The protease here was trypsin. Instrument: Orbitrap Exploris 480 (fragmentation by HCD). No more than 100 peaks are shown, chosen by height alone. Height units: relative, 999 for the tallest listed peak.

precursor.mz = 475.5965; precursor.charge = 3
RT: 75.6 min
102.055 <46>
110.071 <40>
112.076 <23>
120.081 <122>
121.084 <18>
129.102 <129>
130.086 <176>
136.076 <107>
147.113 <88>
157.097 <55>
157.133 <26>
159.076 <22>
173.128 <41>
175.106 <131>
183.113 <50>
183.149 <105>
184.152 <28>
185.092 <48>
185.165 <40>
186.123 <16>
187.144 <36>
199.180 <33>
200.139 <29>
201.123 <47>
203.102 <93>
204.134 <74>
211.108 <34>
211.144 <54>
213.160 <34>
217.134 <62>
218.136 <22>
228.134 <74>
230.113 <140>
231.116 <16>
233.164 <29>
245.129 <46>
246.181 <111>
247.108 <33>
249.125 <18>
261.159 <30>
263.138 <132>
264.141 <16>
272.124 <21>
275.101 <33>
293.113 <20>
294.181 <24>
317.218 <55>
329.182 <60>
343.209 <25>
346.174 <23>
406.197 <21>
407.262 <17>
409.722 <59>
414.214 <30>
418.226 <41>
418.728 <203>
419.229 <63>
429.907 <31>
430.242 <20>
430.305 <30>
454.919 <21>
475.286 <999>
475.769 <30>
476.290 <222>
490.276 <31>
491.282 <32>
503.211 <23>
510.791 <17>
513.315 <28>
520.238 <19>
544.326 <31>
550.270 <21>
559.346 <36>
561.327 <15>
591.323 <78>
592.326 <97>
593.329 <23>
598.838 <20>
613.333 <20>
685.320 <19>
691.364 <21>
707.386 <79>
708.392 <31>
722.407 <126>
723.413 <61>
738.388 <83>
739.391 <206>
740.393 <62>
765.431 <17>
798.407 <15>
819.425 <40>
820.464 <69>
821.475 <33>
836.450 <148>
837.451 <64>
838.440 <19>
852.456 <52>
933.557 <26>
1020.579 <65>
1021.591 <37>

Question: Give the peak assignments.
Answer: 147.113 (y1 +K), 294.181 (y2 +F), 407.262 (y3 +I), 204.134 (y3^2), 544.326 (y4 +H), 707.386 (y5 +Y), 820.464 (y6 +I), 933.557 (y7 +L), 1020.579 (y8 +S), 510.791 (y8^2), 561.327 (y9^2 +T), 203.102 (b2 +TT), 129.102 (y1-H2O), 130.086 (y1-NH3), 185.092 (b2-H2O), 175.106 (a2), 414.214 (internal IYH), 110.071 (imm. H), 120.081 (imm. F), 136.076 (imm. Y), 121.084 (imm. F iso1), 708.392 (y5 iso1), 1021.591 (y8 iso1)

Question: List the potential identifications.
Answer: TTTTSLIYHIFK
Confidence in the match: firm

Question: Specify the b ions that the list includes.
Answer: b2.